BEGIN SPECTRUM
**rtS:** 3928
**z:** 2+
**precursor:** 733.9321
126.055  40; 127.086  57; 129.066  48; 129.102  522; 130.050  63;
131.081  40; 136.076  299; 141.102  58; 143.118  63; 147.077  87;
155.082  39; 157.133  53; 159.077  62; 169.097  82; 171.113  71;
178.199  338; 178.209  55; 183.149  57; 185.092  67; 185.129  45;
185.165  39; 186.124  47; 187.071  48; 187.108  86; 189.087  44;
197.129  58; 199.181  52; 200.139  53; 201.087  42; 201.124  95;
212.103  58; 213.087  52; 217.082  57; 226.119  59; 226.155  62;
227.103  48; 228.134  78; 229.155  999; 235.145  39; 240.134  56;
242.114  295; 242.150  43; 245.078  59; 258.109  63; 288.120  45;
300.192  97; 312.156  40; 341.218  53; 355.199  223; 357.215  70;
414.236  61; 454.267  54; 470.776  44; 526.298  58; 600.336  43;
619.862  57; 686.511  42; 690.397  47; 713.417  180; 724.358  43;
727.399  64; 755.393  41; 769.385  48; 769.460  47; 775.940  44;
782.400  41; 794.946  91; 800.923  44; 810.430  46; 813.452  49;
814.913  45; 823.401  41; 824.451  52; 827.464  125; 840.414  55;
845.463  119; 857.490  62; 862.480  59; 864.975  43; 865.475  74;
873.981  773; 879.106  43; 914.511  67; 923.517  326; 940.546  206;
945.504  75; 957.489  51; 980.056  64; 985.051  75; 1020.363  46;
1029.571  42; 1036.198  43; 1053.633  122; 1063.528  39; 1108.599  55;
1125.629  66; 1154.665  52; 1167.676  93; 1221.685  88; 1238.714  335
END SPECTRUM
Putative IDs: {"KETQLINIINAPL": "secure, 99%"}
Modifications: none
Elemental formula: C66H115N17O20
Mass error: -0.5 ppm
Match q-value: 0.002
Source protein: Uncharacterized protein (LOC112291799, A0A2K1JIX3)
Location: 47-59
Taxon: Physcomitrium patens
Precursor neutral mass: 1465.850 Da
Order not shown by the fragments: K1-L5, P12-L13
Fragment ions:
- y2, 229.155
- b2-H2O, 240.134
- y3, 300.192
- int. LIN, 341.218
- b6++, 357.215
- y4, 414.236
- b8++, 470.776
- b5, 600.336
- b11++, 619.862
- b6, 713.417
- b7-NH3, 810.430
- b7, 827.464
- b8-NH3, 923.517
- b8, 940.546
- b9, 1053.633
- b10, 1167.676
- b11-NH3, 1221.685
- b11, 1238.714

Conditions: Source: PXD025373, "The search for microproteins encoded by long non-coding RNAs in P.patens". Sample: Physcomitrium patens. Sample details: material: gametophore; extract: endogenous peptides. The samples were not digested with a protease. The spectra come from Q Exactive HF, and fragmentation was by HCD.